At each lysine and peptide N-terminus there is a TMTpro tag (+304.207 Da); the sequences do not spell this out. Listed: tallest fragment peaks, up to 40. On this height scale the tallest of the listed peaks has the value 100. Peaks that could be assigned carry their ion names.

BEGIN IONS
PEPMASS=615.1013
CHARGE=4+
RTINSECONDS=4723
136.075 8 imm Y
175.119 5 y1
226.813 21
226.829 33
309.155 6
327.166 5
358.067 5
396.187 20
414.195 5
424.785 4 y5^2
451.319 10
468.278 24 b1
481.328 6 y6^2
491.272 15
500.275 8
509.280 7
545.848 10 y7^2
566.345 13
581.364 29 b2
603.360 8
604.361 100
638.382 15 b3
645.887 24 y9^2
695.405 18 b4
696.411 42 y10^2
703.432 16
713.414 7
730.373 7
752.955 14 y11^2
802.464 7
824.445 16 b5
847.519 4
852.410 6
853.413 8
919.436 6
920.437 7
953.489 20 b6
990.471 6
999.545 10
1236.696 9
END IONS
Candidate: YLGGEELTEAEIKGALR (very high)
Modifications: only the fixed ones; Monoisotopic mass: 2456.3772 Da; Precursor error: -0.4 ppm; Explained intensity: 40%; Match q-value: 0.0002

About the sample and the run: Proteins were cut into peptides with trypsin. Source instrument: Orbitrap Fusion Lumos.